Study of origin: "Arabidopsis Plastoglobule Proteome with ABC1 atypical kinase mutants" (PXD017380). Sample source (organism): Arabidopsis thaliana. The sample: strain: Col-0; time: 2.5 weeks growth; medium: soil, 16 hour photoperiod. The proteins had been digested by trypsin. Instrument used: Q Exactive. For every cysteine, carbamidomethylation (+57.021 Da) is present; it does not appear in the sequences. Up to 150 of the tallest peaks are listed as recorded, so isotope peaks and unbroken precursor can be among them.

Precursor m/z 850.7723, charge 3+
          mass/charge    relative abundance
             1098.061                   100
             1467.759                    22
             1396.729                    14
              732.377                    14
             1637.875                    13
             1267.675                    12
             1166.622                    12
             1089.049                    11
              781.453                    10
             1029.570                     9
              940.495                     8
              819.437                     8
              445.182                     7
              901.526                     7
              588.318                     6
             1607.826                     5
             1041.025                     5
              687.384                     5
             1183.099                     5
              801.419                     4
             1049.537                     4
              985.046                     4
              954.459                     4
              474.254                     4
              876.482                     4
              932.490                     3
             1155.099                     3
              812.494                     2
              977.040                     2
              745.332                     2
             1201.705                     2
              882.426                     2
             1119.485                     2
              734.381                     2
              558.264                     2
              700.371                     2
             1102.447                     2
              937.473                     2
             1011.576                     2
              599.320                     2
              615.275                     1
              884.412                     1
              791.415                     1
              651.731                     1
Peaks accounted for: y5 = 588.318; y6 +V = 687.384; y8 +TL = 901.526; y9 +Q = 1029.570; y10 +H = 1166.622; y11 +T = 1267.675; y12 +E = 1396.729; y13 +A = 1467.759; y13^2 = 734.381; y15 +GL = 1637.875; y15^2 = 819.437; y17^2 +EL = 940.495; y18^2 +W(diox) = 1049.537; y19^2 +P = 1098.061; y21^2 +GL = 1183.099; y9-H2O = 1011.576; y18-NH3^2 = 1041.025; y19-H2O^2 = 1089.049; internal PW(diox)ELG = 615.275
First choice: NAGLPW(diox)ELGLAETHQTLVANDLR, 90%
Mods: dioxidation on W6; Molecular formula: C111H176N32O37